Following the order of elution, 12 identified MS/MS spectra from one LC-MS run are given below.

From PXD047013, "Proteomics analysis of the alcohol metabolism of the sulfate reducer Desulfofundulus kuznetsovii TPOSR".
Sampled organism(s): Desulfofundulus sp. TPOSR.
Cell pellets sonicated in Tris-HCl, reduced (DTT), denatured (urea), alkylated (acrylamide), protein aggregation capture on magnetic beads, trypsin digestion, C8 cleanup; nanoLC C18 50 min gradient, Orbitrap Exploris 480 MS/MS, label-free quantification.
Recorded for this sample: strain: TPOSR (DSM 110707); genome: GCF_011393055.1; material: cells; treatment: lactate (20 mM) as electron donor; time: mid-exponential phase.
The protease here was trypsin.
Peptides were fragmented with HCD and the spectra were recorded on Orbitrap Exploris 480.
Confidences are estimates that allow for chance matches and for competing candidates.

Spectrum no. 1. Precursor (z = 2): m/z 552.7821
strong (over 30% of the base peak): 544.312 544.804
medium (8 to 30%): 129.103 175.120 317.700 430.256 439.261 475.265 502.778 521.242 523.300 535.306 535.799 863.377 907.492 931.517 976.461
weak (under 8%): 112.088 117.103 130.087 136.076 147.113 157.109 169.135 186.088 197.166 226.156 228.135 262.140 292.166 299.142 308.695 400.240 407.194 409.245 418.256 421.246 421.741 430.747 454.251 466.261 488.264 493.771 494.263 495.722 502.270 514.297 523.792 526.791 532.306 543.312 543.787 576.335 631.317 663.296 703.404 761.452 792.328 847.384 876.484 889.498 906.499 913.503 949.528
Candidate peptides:
1) KLAEEETER (90%)
Peak annotations:
112.088: R-NH3 immonium
157.109: y1-H2O
175.120: y1
663.296: y5
863.377: y7
976.461: y8

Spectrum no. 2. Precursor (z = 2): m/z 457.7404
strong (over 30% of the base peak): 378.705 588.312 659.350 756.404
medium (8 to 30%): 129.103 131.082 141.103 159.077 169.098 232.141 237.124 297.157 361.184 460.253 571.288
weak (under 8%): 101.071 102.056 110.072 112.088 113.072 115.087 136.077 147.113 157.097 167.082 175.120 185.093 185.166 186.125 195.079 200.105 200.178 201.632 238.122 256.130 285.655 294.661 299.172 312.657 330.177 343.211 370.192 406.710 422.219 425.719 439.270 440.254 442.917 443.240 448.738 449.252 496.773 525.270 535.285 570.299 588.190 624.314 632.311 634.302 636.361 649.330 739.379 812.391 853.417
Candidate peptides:
1) ASPAQVEGR (99%)
Peak annotations:
101.071: Q immonium
102.056: E immonium
112.088: R-NH3 immonium
131.082: a2
141.103: PA-CO internal
157.097: SP-CO internal
159.077: b2
167.082: SP-H2O internal
169.098: PA internal
175.120: y1
185.093: SP internal
200.105: AQ internal
232.141: y2
238.122: b3-H2O
256.130: b3
285.655: y5-H2O²⁺
294.661: y5²⁺
297.157: PAQ internal
299.172: AQV internal
330.177: y6²⁺
361.184: y3
370.192: y7-NH3²⁺
378.705: y7²⁺
422.219: y8²⁺
448.738: parent-H2O²⁺
460.253: y4
525.270: PAQVE internal
570.299: y5-H2O
571.288: y5-NH3
588.312: y5
659.350: y6
739.379: y7-NH3
756.404: y7

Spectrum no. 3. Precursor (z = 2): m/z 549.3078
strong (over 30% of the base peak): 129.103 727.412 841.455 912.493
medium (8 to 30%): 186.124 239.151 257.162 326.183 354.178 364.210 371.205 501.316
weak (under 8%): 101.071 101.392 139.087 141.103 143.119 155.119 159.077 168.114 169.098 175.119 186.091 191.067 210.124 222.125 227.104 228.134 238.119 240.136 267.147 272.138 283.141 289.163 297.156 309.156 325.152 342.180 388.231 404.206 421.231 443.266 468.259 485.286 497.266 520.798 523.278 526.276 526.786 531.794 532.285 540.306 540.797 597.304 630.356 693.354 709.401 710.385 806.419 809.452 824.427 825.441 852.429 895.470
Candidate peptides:
1) GKANPELVNR (99%)
Peak annotations:
168.114: b2-H2O
169.098: b2-NH3
175.119: y1
186.124: b2
227.104: PE internal
239.151: b3-H2O
240.136: b3-NH3
257.162: b3
272.138: y2-NH3
283.141: ANP internal
289.163: y2
354.178: b4-NH3
364.210: y6²⁺
371.205: b4
388.231: y3
421.231: y7²⁺
468.259: b5
501.316: y4
520.798: y9²⁺
540.306: parent-H2O²⁺
540.797: parent-NH3²⁺
597.304: b6
630.356: y5
693.354: b7-NH3
709.401: y6-H2O
710.385: b7
727.412: y6
809.452: b8
824.427: y7-NH3
841.455: y7
895.470: y8-NH3
912.493: y8

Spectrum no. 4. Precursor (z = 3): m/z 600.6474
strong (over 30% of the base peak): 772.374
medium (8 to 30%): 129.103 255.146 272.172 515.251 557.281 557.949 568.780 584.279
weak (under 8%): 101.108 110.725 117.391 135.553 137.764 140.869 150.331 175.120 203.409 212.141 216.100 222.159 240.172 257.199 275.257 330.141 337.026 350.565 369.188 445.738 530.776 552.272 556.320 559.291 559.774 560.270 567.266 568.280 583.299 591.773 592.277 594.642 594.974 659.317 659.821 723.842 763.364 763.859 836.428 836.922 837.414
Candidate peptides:
1) KKPEQEEALREASER (90%)
Peak annotations:
101.108: a1
129.103: b2²⁺
175.120: y1
240.172: b2-NH3
257.199: b2
515.251: y13³⁺
530.776: y9²⁺
557.949: y14³⁺
594.642: parent-H2O³⁺
594.974: parent-NH3³⁺
659.317: y11²⁺
659.821: y11²⁺ iso1
723.842: y12²⁺
763.364: y13-H2O²⁺
763.859: y13-NH3²⁺
772.374: y13²⁺
836.428: y14²⁺
836.922: y14²⁺ iso1

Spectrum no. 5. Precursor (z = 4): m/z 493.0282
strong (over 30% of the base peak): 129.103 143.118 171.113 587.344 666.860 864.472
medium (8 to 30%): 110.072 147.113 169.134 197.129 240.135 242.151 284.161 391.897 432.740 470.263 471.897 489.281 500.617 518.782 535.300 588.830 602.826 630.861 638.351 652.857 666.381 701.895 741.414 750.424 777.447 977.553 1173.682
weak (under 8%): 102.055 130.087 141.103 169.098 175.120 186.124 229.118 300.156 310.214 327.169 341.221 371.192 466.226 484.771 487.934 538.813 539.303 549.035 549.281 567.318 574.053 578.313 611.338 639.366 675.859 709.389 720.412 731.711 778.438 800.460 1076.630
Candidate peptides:
1) AVAVEPAASPVLSGGKPGPHK (99%)
Peak annotations:
102.055: E immonium
110.072: H immonium
129.103: y1-H2O
130.087: y1-NH3
141.103: PA-CO internal
143.118: a2
147.113: y1
169.098: PA internal
169.134: PV-CO internal
171.113: b2
186.124: GK internal
197.129: PV internal
229.118: VE internal
240.135: PAA internal
242.151: b3
284.161: SPV internal
300.156: AVE internal
310.214: PVL internal
327.169: PAAS internal
341.221: b4
391.897: y12³⁺
432.740: y9²⁺
470.263: b5
489.281: y10²⁺
500.617: y16³⁺
535.300: y5
538.813: y11²⁺
567.318: b6
587.344: y12²⁺
630.861: y13²⁺
638.351: b7
666.381: y14²⁺
701.895: y15²⁺
709.389: b8
720.412: y7
741.414: y16-H2O²⁺
750.424: y16²⁺
777.447: y8
864.472: y9
977.553: y10
1076.630: y11
1173.682: y12

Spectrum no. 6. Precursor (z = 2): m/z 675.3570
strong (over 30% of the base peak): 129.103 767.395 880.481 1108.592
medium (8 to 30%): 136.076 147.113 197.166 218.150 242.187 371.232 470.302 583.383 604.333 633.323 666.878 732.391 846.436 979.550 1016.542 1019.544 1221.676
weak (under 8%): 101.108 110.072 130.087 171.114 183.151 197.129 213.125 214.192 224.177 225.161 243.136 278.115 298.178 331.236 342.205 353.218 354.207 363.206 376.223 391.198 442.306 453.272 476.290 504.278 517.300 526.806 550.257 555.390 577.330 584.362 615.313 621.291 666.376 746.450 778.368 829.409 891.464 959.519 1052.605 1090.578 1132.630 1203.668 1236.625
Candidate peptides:
1) LGYGLNVEQTQK (99%)
Peak annotations:
101.108: K immonium
129.103: y1-H2O
130.087: y1-NH3
136.076: Y immonium
147.113: y1
171.114: b2
363.206: a4
376.223: y3
391.198: b4
476.290: a5
504.278: b5
615.313: y5-H2O
633.323: y5
732.391: y6
829.409: b8-NH3
846.436: b8
959.519: y8
1016.542: y9
1236.625: y11
Probably co-isolated: KIEVIYSGELAK/2 at m/z 675.39, with y2 218.150, b2 242.187, y3 331.236, b3 371.232, b4 470.302, y5 517.300, b5 583.383, y6 604.333, b6 746.450, y7 767.395, y8 880.481, y9 979.550, b9 1019.544, y10 1108.592, b10 1132.630, b11 1203.668, y11 1221.676

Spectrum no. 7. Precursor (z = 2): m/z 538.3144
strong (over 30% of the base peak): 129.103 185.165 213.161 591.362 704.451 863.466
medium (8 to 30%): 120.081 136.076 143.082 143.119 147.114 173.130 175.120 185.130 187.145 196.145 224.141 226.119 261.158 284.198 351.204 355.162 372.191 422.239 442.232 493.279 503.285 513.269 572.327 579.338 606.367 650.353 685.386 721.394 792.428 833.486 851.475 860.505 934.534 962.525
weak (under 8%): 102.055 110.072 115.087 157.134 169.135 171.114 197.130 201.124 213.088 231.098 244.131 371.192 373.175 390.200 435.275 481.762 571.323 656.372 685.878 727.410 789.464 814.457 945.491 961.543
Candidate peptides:
1) LVAADIAAFGK (99%)
Peak annotations:
115.087: AA-CO internal
120.081: F immonium
129.103: y1-H2O
143.082: AA internal
143.119: VA-CO internal
147.114: y1
157.134: IA-CO internal
171.114: VA internal
185.130: IA internal
185.165: a2
213.161: b2
284.198: b3
351.204: y3
371.192: AADI internal
422.239: y4
481.762: y10²⁺
493.279: y5
606.367: y6
721.394: y7
792.428: y8
863.466: y9
962.525: y10

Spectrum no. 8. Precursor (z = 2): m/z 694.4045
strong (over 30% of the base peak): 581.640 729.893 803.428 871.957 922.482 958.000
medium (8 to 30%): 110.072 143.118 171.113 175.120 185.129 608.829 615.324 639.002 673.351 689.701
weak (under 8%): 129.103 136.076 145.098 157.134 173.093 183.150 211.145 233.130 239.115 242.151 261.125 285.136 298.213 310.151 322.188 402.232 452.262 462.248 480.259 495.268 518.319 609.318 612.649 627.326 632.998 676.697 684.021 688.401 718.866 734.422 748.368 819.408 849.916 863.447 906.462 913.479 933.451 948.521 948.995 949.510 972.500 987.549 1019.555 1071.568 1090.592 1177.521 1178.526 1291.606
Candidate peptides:
1) ALLAADVNFQVVK (90%)
Peak annotations:
129.103: y1-H2O
157.134: a2
185.129: b2
298.213: b3
734.422: y6
948.521: y8
1019.555: y9
1090.592: y10

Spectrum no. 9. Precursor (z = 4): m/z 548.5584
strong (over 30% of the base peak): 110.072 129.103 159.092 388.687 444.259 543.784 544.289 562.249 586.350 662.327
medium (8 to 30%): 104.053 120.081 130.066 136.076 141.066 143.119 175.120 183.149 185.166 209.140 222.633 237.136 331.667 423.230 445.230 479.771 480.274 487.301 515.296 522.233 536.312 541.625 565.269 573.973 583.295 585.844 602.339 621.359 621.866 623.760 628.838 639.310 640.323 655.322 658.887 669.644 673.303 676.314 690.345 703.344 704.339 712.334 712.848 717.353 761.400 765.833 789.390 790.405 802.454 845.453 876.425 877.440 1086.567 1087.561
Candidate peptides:
1) LMKEKFDLVVLATGMAPATR (90%)
Peak annotations:
104.053: M immonium
120.081: F immonium
175.120: y1
222.633: y4²⁺
444.259: y4
515.296: y5
658.887: b11²⁺
Probably co-isolated: HVDSTVHLFEKWGLPIWKDENGK/5 at m/z 547.89, with b2 237.136, y5 562.249, b6 639.310, y6 690.345, y7 876.425, y9 1086.567

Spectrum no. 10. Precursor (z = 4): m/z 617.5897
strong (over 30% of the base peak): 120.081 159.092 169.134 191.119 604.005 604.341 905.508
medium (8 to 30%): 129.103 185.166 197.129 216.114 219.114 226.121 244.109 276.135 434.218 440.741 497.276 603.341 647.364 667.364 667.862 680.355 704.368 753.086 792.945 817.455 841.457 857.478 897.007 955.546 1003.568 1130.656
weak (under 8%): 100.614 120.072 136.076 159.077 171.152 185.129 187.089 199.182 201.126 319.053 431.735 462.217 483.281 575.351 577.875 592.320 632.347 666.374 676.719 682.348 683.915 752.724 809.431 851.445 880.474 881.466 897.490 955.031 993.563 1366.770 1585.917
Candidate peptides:
1) AFGWPVPQFAHVSLILGQDRTK (90%)
Peak annotations:
120.081: F immonium
129.103: y1-H2O
159.092: W immonium
169.134: PV-CO internal
191.119: a2
197.129: PV internal
216.114: GW-CO internal
219.114: b2
226.121: PQ internal
244.109: GW internal
276.135: b3
434.218: a4
462.217: b4
604.005: y16³⁺
604.341: y16³⁺ iso1
680.355: PQFAHV internal
704.368: y6
792.945: y14²⁺
817.455: y7
905.508: y16²⁺
955.031: y17²⁺
1003.568: y18²⁺
1130.656: y10
1366.770: y12

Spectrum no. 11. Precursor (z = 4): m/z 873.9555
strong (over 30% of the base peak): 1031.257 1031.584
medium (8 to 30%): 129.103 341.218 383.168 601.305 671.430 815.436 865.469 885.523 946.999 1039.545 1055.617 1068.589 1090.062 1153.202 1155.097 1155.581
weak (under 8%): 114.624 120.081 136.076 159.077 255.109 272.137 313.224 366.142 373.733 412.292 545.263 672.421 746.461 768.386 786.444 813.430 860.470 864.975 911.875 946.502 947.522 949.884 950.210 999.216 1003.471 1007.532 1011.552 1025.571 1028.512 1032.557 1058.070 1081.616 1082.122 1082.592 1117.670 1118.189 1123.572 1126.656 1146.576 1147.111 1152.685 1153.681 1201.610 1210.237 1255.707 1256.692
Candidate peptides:
1) VKALPDGMGFNALTGEYVNM(+15.99)IEAGIVDPAKVTR (90%)
Peak annotations:
120.081: F immonium
136.076: Y immonium
313.224: KAL internal
341.218: AGIV internal
412.292: b4
601.305: b12²⁺
671.430: y6
786.444: y7
815.436: y15²⁺
864.975: y16²⁺
885.523: y8
946.502: y17²⁺
946.999: y17²⁺ iso1
1007.532: y19-CH4SO²⁺
1039.545: y19²⁺
1055.617: y10
1090.062: y20²⁺
1126.656: y11
1146.576: y21²⁺
1201.610: b12
1255.707: y12

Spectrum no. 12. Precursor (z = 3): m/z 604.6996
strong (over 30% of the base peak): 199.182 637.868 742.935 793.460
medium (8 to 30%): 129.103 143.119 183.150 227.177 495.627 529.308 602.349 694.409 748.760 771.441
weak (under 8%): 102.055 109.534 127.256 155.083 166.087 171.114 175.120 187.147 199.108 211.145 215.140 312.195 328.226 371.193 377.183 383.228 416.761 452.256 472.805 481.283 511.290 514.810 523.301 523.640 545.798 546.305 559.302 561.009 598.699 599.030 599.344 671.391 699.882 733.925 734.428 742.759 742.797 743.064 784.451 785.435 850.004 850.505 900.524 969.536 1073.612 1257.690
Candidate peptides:
1) LITPIAIEEGLRFAIR (99%)
Peak annotations:
102.055: E immonium
143.119: GL-CO internal
171.114: GL internal
175.120: y1
183.150: PI-CO internal
199.108: TP internal
199.182: a2
211.145: PI internal
215.140: IT internal
227.177: b2
312.195: ITP internal
328.226: b3
383.228: TPIA internal
416.761: y7²⁺
481.283: y8²⁺
495.627: y13³⁺
529.308: y14³⁺
598.699: parent-H2O³⁺
599.030: parent-NH3³⁺
602.349: y10²⁺
637.868: y11²⁺
694.409: y12²⁺
733.925: y13-H2O²⁺
734.428: y13-NH3²⁺
742.935: y13²⁺
784.451: y14-H2O²⁺
793.460: y14²⁺
850.004: y15²⁺
850.505: y15²⁺ iso1
1257.690: y11-NH3